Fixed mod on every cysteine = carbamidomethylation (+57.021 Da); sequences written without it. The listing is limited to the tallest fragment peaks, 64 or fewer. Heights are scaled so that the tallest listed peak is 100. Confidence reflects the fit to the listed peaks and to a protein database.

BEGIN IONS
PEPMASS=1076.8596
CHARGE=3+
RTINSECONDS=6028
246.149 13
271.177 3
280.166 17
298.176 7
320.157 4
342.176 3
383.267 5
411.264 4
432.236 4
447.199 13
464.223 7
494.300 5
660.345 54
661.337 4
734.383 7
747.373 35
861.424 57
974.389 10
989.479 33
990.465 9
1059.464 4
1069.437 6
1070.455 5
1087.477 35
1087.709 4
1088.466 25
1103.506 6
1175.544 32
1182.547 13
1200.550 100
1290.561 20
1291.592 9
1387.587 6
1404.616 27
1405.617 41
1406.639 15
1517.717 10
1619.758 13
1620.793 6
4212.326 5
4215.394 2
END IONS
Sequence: EASEAFSHDLLPSLLTLNDWQNSPVW[Dioxidation]AR (prob. 35%)
Fragment assignments:
280.166	int LPS-H2O
298.176	int LPS
447.199	y3-NH3
464.223	y3
660.345	y5
747.373	y6
861.424	y7
974.389	b9
989.479	y8
1059.464	a10
1087.477	b10
1175.544	y9
1182.547	b11-H2O
1200.550	b11
1290.561	y10
1387.587	y11-NH3
1404.616	y11
1405.617	y11 13C
1517.717	y12

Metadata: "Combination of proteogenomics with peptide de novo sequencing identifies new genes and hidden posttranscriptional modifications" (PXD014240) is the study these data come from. Material from Sordaria macrospora was analysed. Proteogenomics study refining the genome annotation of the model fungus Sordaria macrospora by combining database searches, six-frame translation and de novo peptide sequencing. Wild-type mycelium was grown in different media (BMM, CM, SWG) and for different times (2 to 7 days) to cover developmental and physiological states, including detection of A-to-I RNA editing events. Sample conditions: strain: R19027 (wild type); genotype: wild type; genome: PRJNA391581; material: mycelium; time: 7 days; medium: BMM liquid medium; method: trypsin digestion, pH 8. Protease: trypsin.